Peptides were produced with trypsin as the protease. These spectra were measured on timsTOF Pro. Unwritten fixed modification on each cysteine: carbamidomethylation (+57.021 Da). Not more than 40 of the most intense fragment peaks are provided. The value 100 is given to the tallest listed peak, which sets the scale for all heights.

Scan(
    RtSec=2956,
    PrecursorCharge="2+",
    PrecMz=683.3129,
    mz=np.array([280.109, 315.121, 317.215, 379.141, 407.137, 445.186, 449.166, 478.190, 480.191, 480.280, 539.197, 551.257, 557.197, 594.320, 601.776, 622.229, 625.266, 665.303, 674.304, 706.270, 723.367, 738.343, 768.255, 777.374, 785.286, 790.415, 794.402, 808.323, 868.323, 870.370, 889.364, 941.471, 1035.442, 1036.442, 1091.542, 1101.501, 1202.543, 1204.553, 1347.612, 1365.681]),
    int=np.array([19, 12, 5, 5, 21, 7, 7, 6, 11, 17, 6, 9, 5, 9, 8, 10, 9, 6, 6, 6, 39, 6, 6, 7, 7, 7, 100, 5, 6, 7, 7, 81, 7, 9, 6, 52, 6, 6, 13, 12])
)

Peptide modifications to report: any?
The answer is no.

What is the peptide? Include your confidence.
YTCFAENYLGK, probability 0.99

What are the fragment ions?
ion	m/z
y3	317.215
int(CFA)	379.141
b3-H2O	407.137
int(AENY)	478.190
int(TCFA)	480.191
y4	480.280
y9 2+	551.257
y5	594.320
y10 2+	601.776
prec-H2O 2+	674.304
y6	723.367
y7-NH3	777.374
y7	794.402
b7-H2O	868.323
y8	941.471
y9	1101.501
y10	1202.543

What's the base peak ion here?
The peak at m/z 794.402 comes from y7, that is, the last 7 residues (AENYLGK), charge 1+.

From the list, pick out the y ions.
y3, y4, y5, y6, y7, y8, y9 and y10.

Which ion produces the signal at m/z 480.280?
Ion y4 is the peak at m/z 480.280: the last 4 residues (YLGK), charge 1+.